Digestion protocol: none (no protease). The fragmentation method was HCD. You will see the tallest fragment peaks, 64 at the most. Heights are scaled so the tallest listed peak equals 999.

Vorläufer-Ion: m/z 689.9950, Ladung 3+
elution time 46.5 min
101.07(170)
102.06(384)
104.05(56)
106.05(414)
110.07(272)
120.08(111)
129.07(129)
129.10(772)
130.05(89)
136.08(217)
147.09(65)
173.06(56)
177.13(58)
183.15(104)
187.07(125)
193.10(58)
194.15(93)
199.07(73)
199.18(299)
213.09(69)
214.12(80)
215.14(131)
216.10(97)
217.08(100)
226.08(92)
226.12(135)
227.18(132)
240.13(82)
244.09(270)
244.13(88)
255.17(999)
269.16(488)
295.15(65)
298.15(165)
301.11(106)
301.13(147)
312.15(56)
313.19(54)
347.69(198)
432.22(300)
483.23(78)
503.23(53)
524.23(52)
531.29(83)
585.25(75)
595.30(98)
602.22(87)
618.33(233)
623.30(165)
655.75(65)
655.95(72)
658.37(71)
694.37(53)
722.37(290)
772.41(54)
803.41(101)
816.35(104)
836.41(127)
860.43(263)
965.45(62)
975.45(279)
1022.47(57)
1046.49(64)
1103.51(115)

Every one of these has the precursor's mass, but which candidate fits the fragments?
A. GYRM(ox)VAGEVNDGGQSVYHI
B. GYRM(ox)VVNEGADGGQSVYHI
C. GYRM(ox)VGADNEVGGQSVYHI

Option: B; peptide: GYRM(ox)VVNEGADGGQSVYHI.

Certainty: 99%
Assigned peaks: 101.07 immonium Q, 102.06 immonium E, 104.05 immonium M, 110.07 immonium H, 136.08 immonium Y, 193.10 a2, 244.09 int GAD, 269.16 y2, 301.11 int NEG, 312.15 b5++, 313.19 int VVN, 432.22 y3, 483.23 b8++, 503.23 b9-NH3++, 524.23 b4, 531.29 y4, 595.30 a5, 618.33 y5, 623.30 b5, 658.37 b6-CH4SO, 694.37 a6, 722.37 b6, 772.41 b7-CH4SO, 803.41 y7, 836.41 b7, 860.43 y8, 965.45 b8, 975.45 y9, 1022.47 b9, 1046.49 y10, 1103.51 y11